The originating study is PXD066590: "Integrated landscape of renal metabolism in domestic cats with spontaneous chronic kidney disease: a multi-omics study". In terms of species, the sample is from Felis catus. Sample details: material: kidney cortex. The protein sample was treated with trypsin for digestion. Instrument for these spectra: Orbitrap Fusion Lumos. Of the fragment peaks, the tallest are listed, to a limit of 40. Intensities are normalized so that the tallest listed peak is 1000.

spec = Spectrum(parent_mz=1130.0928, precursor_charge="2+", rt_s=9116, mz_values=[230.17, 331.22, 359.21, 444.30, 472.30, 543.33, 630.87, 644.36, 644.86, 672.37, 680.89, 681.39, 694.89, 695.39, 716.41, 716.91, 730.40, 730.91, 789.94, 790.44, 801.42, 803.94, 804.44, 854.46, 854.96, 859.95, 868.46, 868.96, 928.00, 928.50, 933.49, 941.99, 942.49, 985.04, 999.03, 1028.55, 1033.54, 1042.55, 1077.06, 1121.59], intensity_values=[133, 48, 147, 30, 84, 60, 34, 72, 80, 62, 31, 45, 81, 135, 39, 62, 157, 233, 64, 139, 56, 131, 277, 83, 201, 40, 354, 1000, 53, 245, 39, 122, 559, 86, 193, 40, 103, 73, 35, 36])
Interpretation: (tmt)-ELAEEK(tmt)ETAFEFLSSA - firm
Modified residues: a TMT 6/10/11-plex tag on the N-terminus and a TMT 6/10/11-plex tag on K6
Theoretical neutral mass: 2258.1724 Da
Precursor error: -0.6 ppm
Protein: Malate dehydrogenase, cytoplasmic (MDH1, Q7YRU4)
Location: 319-334
Measured neutral mass: 2258.171 Da
Order not shown by the fragments: K6-T8, L13-A16
Assignments:
230.17  whole tag
331.22  a1
359.21  b1
444.30  a2
472.30  b2
543.33  b3
672.37  b4
694.89  b8^2
695.39  b8^2 isotope
730.40  b9^2
730.91  b9^2 isotope
801.42  b5
803.94  b10^2
868.46  b11^2
941.99  b12^2
1033.54  b14-NH3^2
1077.06  b15-NH3^2
1121.59  p-NH3^2